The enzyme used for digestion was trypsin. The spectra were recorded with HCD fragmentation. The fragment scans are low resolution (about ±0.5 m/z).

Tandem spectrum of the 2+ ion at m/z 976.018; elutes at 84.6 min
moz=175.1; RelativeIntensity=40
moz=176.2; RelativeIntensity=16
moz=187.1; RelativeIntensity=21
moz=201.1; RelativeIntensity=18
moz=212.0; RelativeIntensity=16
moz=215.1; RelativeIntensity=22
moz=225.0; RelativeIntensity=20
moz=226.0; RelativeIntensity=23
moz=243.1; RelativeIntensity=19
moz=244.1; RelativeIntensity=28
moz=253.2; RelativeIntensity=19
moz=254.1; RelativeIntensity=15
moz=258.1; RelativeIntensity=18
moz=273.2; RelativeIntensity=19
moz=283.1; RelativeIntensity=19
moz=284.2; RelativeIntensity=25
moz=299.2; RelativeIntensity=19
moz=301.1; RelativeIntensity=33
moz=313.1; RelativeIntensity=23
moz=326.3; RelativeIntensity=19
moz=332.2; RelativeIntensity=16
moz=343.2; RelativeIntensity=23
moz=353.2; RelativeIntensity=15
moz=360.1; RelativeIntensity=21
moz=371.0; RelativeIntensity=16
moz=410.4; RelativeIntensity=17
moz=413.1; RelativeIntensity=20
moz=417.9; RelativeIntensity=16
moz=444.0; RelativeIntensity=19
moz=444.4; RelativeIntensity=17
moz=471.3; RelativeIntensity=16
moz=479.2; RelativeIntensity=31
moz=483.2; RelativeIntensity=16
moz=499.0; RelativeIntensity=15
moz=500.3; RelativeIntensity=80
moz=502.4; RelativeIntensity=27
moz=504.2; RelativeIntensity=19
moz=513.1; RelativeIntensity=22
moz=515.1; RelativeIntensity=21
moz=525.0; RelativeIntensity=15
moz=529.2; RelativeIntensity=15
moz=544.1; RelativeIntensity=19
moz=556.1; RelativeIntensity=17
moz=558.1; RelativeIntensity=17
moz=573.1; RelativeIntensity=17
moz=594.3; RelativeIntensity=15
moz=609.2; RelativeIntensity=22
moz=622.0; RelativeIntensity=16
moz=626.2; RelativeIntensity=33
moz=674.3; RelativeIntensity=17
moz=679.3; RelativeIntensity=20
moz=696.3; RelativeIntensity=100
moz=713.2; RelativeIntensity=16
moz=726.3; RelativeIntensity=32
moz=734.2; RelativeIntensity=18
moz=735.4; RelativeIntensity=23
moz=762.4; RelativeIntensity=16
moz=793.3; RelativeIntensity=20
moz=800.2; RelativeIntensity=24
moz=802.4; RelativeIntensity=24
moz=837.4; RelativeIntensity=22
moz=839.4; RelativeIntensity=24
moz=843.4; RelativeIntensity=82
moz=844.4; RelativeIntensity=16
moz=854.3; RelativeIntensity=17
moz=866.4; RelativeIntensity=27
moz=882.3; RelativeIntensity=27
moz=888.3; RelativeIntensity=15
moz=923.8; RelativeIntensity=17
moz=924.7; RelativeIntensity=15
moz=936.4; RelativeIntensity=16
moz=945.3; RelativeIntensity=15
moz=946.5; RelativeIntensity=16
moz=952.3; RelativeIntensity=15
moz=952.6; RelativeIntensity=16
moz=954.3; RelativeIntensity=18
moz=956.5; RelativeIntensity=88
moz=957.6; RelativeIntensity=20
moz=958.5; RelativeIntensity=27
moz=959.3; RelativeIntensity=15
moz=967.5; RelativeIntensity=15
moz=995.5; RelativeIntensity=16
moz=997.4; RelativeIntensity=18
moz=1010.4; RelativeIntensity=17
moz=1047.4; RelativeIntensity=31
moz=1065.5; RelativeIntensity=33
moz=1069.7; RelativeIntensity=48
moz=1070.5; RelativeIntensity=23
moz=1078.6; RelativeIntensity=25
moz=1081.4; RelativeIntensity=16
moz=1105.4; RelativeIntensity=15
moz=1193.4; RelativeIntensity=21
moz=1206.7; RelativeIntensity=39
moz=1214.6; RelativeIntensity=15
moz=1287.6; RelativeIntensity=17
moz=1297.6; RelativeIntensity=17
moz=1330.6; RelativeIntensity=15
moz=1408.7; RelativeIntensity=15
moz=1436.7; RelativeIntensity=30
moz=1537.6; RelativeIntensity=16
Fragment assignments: 175.1 (y1+); 500.3 (y4+); 696.3 (y6+); 843.4 (y7+); 956.5 (y8+); 479.2 (y8++); 1069.7 (y9+); 1206.7 (y10+); 1436.7 (y12+); 244.1 (b2+); 301.1 (b3+); 515.1 (b5+); 882.3 (b8+); 995.5 (b9+); 726.3 (b13++); 483.2 (y4-NH3+); 226.0 (b2-H2O+); 283.1 (b3-H2O+); 844.4 (y7+ 13C); 957.6 (y8+ 13C)
Ranking:
1. (carb)-SLGLTDDHIIFPVPIDR	0.80